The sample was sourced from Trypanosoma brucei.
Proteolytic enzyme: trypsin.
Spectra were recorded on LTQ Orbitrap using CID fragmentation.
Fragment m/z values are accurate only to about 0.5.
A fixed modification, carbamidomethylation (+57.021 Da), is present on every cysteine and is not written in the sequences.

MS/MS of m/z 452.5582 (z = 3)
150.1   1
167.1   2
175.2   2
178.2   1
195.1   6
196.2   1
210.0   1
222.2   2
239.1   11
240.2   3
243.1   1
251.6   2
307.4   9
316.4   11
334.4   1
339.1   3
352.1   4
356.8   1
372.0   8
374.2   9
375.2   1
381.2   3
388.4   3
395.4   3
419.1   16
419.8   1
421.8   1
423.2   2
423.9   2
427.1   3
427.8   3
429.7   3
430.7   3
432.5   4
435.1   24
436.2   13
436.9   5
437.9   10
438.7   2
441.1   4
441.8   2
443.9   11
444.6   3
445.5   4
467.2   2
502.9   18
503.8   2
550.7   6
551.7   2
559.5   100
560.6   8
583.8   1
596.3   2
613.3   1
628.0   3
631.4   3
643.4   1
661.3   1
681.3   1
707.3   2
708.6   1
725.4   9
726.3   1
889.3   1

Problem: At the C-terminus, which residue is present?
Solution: Arginine, i.e. R.

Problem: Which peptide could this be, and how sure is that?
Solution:
1. THLDEEEKAQR, 99%

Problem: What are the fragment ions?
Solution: y3 at 374.2; y5 at 631.4; y5(2+) at 316.4; y7(2+) at 445.5; y8(2+) at 502.9; y9(2+) at 559.5; y10(2+) at 628.0; b2 at 239.1; b3 at 352.1; b6 at 725.4; b7(2+) at 427.8; y5-H2O(2+) at 307.4; b6-H2O at 707.3; y6-H2O(2+) or y6-NH3(2+) at 372.0; y3+i at 375.2; b6+i at 726.3

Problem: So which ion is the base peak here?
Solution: m/z 559.5 is assigned as y9(2+), that is, the last 9 residues (LDEEEKAQR), charge 2+.

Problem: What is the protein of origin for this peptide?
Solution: Nodulin-like domain-containing protein (Tb07.10C21.10, Q582K9), residues 218 to 228; number of other genes with the same peptide: 1.